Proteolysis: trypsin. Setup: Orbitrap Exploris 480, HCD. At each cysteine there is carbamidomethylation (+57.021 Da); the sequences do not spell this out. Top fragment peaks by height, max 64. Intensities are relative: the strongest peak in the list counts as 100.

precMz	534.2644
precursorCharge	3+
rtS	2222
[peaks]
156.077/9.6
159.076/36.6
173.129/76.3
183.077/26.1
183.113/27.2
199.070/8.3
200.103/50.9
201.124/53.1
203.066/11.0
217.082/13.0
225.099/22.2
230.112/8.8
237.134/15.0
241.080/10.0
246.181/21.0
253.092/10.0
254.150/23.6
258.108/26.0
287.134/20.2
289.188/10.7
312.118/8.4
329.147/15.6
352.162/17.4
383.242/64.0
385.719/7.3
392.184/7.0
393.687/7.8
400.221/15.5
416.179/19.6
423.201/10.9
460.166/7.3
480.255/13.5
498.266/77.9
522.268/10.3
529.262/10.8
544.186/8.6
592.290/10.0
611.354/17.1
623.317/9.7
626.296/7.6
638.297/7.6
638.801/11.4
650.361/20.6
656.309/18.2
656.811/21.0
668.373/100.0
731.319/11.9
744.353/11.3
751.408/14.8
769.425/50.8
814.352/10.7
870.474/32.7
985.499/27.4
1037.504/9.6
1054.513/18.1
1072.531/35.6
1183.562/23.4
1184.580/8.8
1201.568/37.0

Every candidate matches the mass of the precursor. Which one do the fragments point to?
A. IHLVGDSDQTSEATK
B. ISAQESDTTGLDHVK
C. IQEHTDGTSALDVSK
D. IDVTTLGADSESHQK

Selected: B, ISAQESDTTGLDHVK.

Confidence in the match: confident, 99%
Interpreted peaks:
ion	m/z
y6	668.373
y4	498.266
a2	173.129
y3	383.242
b2	201.124
int AQ	200.103
y7	769.425
y11	1201.568
int SA	159.076
y10	1072.531
y8	870.474
y9	985.499
b2-H2O	183.113
int QE	258.108
b3-H2O	254.150
y11-H2O	1183.562
int DH-CO	225.099
y12-NH3^2+	656.811
y2	246.181
y6-H2O	650.361
int SAQ	287.134
int SAQE	416.179
y12-H2O^2+	656.309
y10-H2O	1054.513
int DHV	352.162
y5	611.354
int AQE	329.147
b4	400.221
int HV	237.134
y7-H2O	751.408
y4-H2O	480.255
int ES	217.082
b7	731.319
y14^2+	744.353
int SD	203.066
int GLDH	423.201
b5	529.262
b8-H2O	814.352
int DH	253.092
y11-H2O^2+	592.290
int QE-CO	230.112
int ES-H2O	199.070
int QESD	460.166